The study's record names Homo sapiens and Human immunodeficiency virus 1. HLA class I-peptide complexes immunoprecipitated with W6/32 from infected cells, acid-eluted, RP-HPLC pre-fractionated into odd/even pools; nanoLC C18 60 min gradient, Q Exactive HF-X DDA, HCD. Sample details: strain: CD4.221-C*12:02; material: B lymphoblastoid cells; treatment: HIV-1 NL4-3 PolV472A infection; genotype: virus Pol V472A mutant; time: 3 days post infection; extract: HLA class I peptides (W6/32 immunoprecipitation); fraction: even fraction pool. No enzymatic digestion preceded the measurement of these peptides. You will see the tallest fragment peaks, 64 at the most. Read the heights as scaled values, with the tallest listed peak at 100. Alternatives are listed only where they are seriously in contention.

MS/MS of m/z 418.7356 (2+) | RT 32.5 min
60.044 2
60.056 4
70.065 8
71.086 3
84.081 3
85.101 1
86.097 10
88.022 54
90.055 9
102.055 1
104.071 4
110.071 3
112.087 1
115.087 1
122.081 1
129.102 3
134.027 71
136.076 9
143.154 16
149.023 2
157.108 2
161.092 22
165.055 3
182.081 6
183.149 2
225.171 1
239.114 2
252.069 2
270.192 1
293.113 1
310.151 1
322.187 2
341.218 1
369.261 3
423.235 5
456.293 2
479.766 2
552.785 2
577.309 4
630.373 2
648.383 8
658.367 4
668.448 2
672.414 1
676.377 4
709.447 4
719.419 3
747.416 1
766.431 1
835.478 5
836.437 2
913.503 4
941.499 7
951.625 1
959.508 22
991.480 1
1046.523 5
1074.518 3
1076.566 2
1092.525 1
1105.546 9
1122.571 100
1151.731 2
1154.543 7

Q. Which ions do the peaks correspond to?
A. P immonium at 70.065 | L/I immonium at 86.097 | y1 at 90.055 | H immonium at 110.071 | y2 at 161.092 | b3 at 322.187 | b4 at 423.235 | b6 at 577.309 | a7 at 648.383 | b7-H2O at 658.367 | b7 at 676.377 | a8 at 719.419 | b8 at 747.416

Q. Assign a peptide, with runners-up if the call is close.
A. IAHTPGVAA
Match probability: 0.98
Runners-up: none found

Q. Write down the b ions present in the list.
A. b3, b4, b6, b7 and b8.

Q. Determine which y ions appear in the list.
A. y1 and y2.

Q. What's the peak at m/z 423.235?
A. At m/z 423.235: b4, corresponding to the first 4 residues (IAHT), charge 1+.